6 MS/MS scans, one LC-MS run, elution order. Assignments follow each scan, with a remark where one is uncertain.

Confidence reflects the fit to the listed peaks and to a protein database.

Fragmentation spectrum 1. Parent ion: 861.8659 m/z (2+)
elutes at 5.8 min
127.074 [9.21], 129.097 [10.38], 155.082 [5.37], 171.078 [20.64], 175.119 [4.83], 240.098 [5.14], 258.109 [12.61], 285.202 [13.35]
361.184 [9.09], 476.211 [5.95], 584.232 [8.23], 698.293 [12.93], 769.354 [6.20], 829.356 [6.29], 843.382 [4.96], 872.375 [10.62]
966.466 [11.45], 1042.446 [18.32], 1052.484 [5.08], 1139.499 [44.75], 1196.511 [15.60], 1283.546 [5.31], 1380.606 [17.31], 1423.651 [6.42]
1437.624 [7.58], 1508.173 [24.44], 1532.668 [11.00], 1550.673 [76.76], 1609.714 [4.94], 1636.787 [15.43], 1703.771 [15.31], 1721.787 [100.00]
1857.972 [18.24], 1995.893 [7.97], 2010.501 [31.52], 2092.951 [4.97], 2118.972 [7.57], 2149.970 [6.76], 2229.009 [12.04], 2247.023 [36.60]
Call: GDP[Oxidation]GPSGPP[Oxidation]GPP[Oxidation]GEDGER
Probability correct: 0.70
Assignments: y1 at 175.119, y3 at 361.184, y4 at 476.211, y8 at 872.375, y10 at 1042.446, y11 at 1139.499, y12 at 1196.511, y13 at 1283.546, y14 at 1380.606, y15 at 1437.624, y16 at 1550.673, b7 at 584.232, y16-H2O at 1532.668, a3 at 258.109

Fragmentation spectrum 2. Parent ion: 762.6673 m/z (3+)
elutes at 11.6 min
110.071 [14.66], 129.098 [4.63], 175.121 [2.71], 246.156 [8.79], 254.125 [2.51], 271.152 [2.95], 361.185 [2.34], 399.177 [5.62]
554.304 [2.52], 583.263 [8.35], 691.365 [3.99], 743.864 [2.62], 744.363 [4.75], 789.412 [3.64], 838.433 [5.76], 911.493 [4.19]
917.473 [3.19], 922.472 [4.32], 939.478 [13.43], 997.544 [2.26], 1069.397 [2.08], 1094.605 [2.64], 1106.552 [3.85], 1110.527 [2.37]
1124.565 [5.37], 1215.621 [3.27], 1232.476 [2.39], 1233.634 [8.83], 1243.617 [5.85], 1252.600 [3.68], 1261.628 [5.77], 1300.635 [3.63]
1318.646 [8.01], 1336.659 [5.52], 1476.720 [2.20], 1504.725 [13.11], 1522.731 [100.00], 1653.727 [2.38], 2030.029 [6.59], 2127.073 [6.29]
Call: M[Oxidation]NFSHGSYEYHQTVLDN[Deamidated]AR
Probability correct: 0.90
Assignments: y1 at 175.121, y2 at 246.156, y3 at 361.185, y7 at 789.412, y8 at 917.473, y14 at 1653.727, b9 at 1069.397, b10 at 1232.476, immonium H at 110.071

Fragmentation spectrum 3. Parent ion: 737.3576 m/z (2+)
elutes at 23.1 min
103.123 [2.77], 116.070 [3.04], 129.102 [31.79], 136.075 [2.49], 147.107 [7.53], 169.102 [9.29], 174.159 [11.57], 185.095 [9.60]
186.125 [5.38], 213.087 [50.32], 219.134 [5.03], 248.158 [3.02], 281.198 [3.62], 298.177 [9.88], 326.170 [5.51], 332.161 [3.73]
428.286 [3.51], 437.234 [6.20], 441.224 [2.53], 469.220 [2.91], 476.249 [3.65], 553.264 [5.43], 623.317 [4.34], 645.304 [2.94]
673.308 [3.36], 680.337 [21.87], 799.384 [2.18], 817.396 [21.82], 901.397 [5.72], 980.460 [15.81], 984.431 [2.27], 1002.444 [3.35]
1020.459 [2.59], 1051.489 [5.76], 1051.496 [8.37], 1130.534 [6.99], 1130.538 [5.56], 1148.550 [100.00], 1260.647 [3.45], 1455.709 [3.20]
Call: [Delta:H(2)C(2)]-EGIPAYHGFGGNTK
Probability correct: 0.90
Assignments: y2 at 248.158, y5 at 476.249, y6 at 623.317, y7 at 680.337, y8 at 817.396, y9 at 980.460, y10 at 1051.496, y11 at 1148.550, b2 at 213.087, b3 at 326.170, y1-H2O at 129.102, y7-NH3(2+) at 332.161, y8-H2O at 799.384, y11-H2O at 1130.538, a3 at 298.177, int. PAYH at 469.220, int. PAYHGF at 673.308, immonium Y at 136.075

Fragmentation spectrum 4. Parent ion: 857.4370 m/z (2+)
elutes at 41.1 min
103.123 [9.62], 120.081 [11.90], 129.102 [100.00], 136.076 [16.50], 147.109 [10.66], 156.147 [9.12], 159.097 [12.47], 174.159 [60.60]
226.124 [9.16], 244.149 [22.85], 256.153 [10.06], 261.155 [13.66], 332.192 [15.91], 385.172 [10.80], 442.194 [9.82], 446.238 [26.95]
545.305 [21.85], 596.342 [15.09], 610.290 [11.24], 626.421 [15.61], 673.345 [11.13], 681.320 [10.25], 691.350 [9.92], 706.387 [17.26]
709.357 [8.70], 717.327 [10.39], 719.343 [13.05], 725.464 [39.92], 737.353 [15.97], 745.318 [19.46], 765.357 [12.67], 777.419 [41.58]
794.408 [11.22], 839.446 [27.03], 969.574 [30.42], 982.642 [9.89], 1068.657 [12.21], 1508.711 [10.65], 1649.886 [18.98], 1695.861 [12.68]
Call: PGTENM[Oxidation]VIPTIVNAGGK
Probability correct: 0.85
Assignments: y3 at 261.155, y4 at 332.192, y5 at 446.238, y6 at 545.305, y10 at 969.574, b4 at 385.172, b7 at 745.318, y1-H2O at 129.102, b7-CH4SO at 681.320, b8-CH4SO at 794.408, a7 at 717.327, int. PTIVNA at 596.342

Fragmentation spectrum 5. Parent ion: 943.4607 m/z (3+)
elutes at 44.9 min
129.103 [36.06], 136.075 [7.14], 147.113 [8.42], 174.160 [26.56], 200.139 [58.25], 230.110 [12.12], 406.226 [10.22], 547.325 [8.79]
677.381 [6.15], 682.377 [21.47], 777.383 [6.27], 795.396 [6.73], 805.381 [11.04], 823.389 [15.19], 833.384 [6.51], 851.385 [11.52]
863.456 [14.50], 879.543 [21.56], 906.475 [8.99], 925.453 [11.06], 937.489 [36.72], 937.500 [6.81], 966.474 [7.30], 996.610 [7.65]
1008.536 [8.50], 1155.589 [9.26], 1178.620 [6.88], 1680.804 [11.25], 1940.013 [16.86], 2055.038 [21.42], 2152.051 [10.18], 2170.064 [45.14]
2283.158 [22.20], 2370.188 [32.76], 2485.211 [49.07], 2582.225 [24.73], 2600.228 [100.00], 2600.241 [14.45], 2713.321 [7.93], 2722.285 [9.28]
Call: NLDDSIDDEKLREEFAPYGTITSAK picked at isotope +1
Probability correct: 0.98
Assignments: y1 at 147.113, y4 at 406.226, y7 at 677.381, y9 at 937.500, y10 at 1008.536, y17 at 1940.013, y18 at 2055.038, y19 at 2170.064, y20 at 2283.158, y21 at 2370.188, y22 at 2485.211, y23 at 2600.241, y24 at 2713.321, y1-H2O at 129.103, y19-H2O at 2152.051, y23-H2O at 2582.225, a2 at 200.139, immonium Y at 136.075

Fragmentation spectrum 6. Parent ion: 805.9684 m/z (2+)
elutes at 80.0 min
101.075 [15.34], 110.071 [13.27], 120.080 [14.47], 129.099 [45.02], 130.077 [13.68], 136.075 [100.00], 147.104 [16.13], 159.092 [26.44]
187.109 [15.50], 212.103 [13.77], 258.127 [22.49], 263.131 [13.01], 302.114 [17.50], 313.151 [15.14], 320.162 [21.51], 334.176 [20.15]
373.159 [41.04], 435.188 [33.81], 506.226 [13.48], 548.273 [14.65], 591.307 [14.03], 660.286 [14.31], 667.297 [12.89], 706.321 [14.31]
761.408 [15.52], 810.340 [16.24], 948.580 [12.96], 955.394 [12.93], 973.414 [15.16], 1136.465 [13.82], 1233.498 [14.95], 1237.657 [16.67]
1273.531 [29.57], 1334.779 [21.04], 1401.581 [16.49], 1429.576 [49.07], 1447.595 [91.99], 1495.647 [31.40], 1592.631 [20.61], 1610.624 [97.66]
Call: KFSADIVTLFDLIK picked at isotope +1
Probability correct: 0.55
Assignments: y8 at 948.580, y12 at 1334.779, b7 at 761.408, b11 at 1237.657, immonium F at 120.080

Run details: Proteins were cut into peptides with trypsin.